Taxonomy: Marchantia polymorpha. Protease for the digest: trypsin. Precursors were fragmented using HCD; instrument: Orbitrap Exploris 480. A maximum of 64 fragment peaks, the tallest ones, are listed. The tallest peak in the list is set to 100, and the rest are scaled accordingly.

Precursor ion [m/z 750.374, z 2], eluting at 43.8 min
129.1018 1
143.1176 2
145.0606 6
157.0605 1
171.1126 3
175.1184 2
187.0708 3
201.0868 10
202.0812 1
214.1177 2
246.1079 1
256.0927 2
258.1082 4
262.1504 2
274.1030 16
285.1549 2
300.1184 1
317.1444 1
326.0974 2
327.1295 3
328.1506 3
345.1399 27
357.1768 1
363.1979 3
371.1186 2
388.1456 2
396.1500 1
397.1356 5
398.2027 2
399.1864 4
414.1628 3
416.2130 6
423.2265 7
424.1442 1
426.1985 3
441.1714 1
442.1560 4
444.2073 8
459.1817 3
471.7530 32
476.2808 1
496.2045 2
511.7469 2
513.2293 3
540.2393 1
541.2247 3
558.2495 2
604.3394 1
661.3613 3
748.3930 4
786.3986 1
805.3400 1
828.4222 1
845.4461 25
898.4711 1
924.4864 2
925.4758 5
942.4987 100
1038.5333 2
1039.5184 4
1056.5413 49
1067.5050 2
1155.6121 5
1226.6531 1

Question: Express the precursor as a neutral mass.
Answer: 1498.733 Da, calculated as (m/z − 1.00728) × 2.

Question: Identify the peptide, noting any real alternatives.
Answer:
  SGEAVNPPSGQITSR (near certain, 99%)

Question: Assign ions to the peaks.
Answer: 143.1176 internal AV-CO, 145.0606 b2, 171.1126 internal AV, 175.1184 y1, 187.0708 internal GE, 201.0868 internal EA, 214.1177 internal VN, 246.1079 a3, 256.0927 b3-H2O, 258.1082 internal GEA, 262.1504 y2, 274.1030 b3, 285.1549 internal AVN, 317.1444 a4, 327.1295 b4-H2O, 345.1399 b4, 357.1768 internal GEAV, 363.1979 y3, 416.2130 a5, 423.2265 y8++, 426.1985 b5-H2O, 444.2073 b5, 471.7530 y9++, 476.2808 y4, 540.2393 b6-H2O, 541.2247 b6-NH3, 558.2495 b6, 604.3394 y5, 661.3613 y6, 748.3930 y7, 828.4222 y8-NH3, 845.4461 y8, 924.4864 y9-H2O, 925.4758 y9-NH3, 942.4987 y9, 1038.5333 y10-H2O, 1039.5184 y10-NH3, 1056.5413 y10, 1155.6121 y11, 1226.6531 y12

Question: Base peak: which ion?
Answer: What appears at m/z 942.4987 is y9, namely the last 9 residues (PPSGQITSR), charge 1+.

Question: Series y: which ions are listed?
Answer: y1, y2, y3, y4, y5, y6, y7, y8, y9, y10, y11 and y12.

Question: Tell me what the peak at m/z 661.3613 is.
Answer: m/z 661.3613, ion y6, the last 6 residues (GQITSR), charge 1+.

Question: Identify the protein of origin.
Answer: DUF668 domain-containing protein (AXG93_2584s1160, A0A176VI48), residues 42 to 56 (other genes whose proteins hold it: 1).